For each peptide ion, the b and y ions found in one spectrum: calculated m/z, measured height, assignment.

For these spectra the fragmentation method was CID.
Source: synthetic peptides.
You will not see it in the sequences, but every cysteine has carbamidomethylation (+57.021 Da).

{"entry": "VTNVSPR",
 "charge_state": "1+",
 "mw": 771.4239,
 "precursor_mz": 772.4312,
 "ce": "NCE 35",
 "peak_mz": [272.172,315.166,359.204,414.235,458.272,501.267,572.315,598.320,673.363],
 "intensity": [999,530,542,456,518,679,333,160,197],
 "assignment": ["y2","b3","y3","b4","y4","b5","y5","b6","y6"]}

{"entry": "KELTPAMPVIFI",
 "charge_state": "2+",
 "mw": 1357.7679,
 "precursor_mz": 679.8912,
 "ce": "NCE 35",
 "peak_mz": [258.145,279.170,371.229,392.254,434.733,472.277,484.268,540.810,588.376,614.344,640.366,719.416,771.407,868.460,887.506,967.528,988.554,1080.612,1227.681],
 "intensity": [20,440,50,70,10,549,40,220,629,999,80,70,659,10,320,270,30,849,40],
 "assignment": ["b2","y2","b3","y3","b8(2+)","b4","b9(2+)","b10(2+)","y5","b11(2+)","b6","y6","b7","b8","y8","b9","y9","b10","b11"]}

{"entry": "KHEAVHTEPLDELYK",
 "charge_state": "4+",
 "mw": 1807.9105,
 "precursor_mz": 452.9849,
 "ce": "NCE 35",
 "peak_mz": [147.113,212.134,266.161,268.477,276.655,283.158,310.176,311.491,334.169,343.842,351.688,381.537,390.711,395.204,402.212,415.543,419.879,423.260,439.237,466.733,472.245,500.588,515.259,552.303,554.282,560.946,565.309,571.801,622.812,629.315,667.330,672.346,693.836,750.378,877.467],
 "intensity": [30,20,10,10,50,20,170,150,160,200,20,110,10,20,20,30,450,230,210,250,20,70,999,250,50,60,70,480,30,330,589,10,110,40,30],
 "assignment": ["y1","y3(2+)","b2","b7(3+)","y4(2+)","b5(2+)","y2","b8(3+)","y5(2+)","b9(3+)","b6(2+)","b10(3+)","y6(2+)","b3","b7(2+)","y10(3+)","b11(3+)","y3","y7(2+)","b8(2+)","y12(3+)","b13(3+)","b9(2+)","y4","y9(2+)","y14(3+)","b5","b10(2+)","y10(2+)","b11(2+)","y5","y11(2+)","b12(2+)","b13(2+)","y7"]}

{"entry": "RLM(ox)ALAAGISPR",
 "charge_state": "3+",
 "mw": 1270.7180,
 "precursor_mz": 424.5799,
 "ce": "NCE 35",
 "peak_mz": [236.648,265.158,272.172,301.178,336.697,359.204,372.215,400.726,457.268,472.288,488.265,500.784,501.774,529.309,600.346,601.349,671.383,672.386,743.423,800.445],
 "intensity": [90,120,90,390,360,589,999,420,609,260,70,140,10,759,160,170,100,350,110,170],
 "assignment": ["y4(2+)","y5(2+)","y2","b5(2+)","b6(2+)","y3","b7(2+)","b8(2+)","b9(2+)","y4","b4","b10(2+)","y10(2+)","y5","y6","b5","y7","b6","b7","b8"]}

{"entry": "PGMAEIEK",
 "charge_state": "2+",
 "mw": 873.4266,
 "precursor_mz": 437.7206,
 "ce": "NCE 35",
 "peak_mz": [147.113,155.081,259.645,276.155,286.122,357.159,360.683,389.239,486.202,518.282,589.319,599.286,720.360,728.328,777.381],
 "intensity": [100,220,10,90,120,90,20,250,190,130,450,110,569,190,999],
 "assignment": ["y1","b2","y4(2+)","y2","b3","b4","y6(2+)","y3","b5","y4","y5","b6","y6","b7","y7"]}

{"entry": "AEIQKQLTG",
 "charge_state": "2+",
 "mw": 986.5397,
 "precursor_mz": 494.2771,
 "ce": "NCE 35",
 "peak_mz": [177.087,201.087,290.171,314.171,394.237,406.237,418.230,442.230,456.761,546.325,570.325,674.383,698.383,787.467,811.467],
 "intensity": [228,228,29,143,856,114,57,342,999,371,57,342,86,314,628],
 "assignment": ["y2","b2","y3","b3","y7(2+)","b7(2+)","y4","b4","b8(2+)","y5","b5","y6","b6","y7","b7"]}

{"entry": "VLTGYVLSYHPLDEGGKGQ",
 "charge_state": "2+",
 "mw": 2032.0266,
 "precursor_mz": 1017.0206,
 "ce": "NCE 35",
 "peak_mz": [332.193,389.214,446.236,534.292,575.278,600.786,615.830,633.361,644.302,672.372,690.305,700.844,729.885,746.445,750.378,794.406,803.389,822.917,831.910,833.477,851.428,860.420,900.442,910.944,915.475,943.986,967.486,996.540,1037.501,1133.599,1200.564,1230.652,1287.596,1343.736,1400.680,1458.763,1499.749,1587.805,1644.827,1662.812,1701.848,1719.834,1820.881],
 "intensity": [20,20,90,110,160,10,130,120,20,20,140,50,50,90,60,10,80,20,50,50,40,140,999,420,140,440,70,60,310,589,240,10,549,120,410,340,160,140,30,20,30,30,20],
 "assignment": ["y3","y4","y5","b5","y6","y11(2+)","b11(2+)","b6","y12(2+)","b12(2+)","y7","y13(2+)","b13(2+)","b7","y14(2+)","b14(2+)","y8","b15(2+)","y15(2+)","b8","b16(2+)","y16(2+)","y9","y17(2+)","b17(2+)","b18(2+)","y18(2+)","b9","y10","b10","y11","b11","y12","b12","y13","b13","y14","b14","b15","y15","b16","y16","y17"]}

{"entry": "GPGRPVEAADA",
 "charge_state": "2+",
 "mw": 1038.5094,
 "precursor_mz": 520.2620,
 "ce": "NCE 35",
 "peak_mz": [205.082,276.119,347.156,368.204,382.706,418.225,443.225,476.199,491.751,564.325,672.320,693.368,764.405,835.442],
 "intensity": [70,20,40,50,40,300,30,999,10,50,30,110,80,200],
 "assignment": ["y2","y3","y4","b4","b8(2+)","b9(2+)","y9(2+)","y5","y10(2+)","b6","y7","b7","b8","b9"]}

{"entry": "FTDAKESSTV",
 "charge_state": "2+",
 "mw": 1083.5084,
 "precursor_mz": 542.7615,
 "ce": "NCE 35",
 "peak_mz": [219.134,249.123,306.166,364.150,418.703,435.187,469.227,484.222,522.241,563.282,650.336,692.325,721.373,779.357,836.400,866.389,937.447,967.437],
 "intensity": [60,220,30,70,10,120,50,160,60,50,170,50,130,100,999,140,60,180],
 "assignment": ["y2","b2","y3","b3","y8(2+)","b4","y9(2+)","b9(2+)","y5","b5","y6","b6","y7","b7","y8","b8","y9","b9"]}

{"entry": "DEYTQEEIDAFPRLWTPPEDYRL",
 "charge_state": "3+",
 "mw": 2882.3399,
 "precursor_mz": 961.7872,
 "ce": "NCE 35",
 "peak_mz": [396.698,408.140,445.224,451.266,495.748,509.188,566.293,637.246,695.336,723.380,766.289,771.907,792.389,797.855,845.441,854.397,880.960,889.441,895.332,938.473,947.436,990.489,995.015,997.960,1008.416,1046.487,1059.536,1123.443,1124.058,1159.534,1176.568,1188.087,1194.480,1217.048,1238.611,1289.652,1298.579,1320.142,1341.548,1994.913],
 "intensity": [20,20,120,100,10,30,20,30,10,50,60,999,60,40,480,50,310,320,80,350,90,240,210,230,60,10,260,30,330,20,60,190,110,10,340,10,10,150,180,20],
 "assignment": ["y6(2+)","b3","y7(2+)","y3","y8(2+)","b4","y4","b5","y5","y11(2+)","b6","y12(2+)","y6","b13(2+)","y13(2+)","b14(2+)","y14(2+)","y7","b7","y15(2+)","b15(2+)","y8","y16(2+)","b16(2+)","b8","b17(2+)","y17(2+)","b9","y18(2+)","b19(2+)","y9","y19(2+)","b10","b20(2+)","y20(2+)","y10","b21(2+)","y21(2+)","b11","b16"]}

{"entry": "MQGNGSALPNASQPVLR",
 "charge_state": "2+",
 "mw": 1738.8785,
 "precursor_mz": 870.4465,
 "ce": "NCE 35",
 "peak_mz": [484.324,575.224,612.383,646.261,699.415,740.897,759.345,770.452,804.926,884.495,981.548,1041.478,1094.632,1128.510,1165.669,1252.701,1256.569,1309.722,1423.765,1452.690,1480.787,1565.774],
 "intensity": [140,10,50,10,100,200,110,30,10,20,999,30,160,20,80,20,70,40,10,20,30,30],
 "assignment": ["y4","b6","y5","b7","y6","y15(2+)","b8","y7","y16(2+)","y8","y9","b11","y10","b12","y11","y12","b13","y13","y14","b15","y15","b16"]}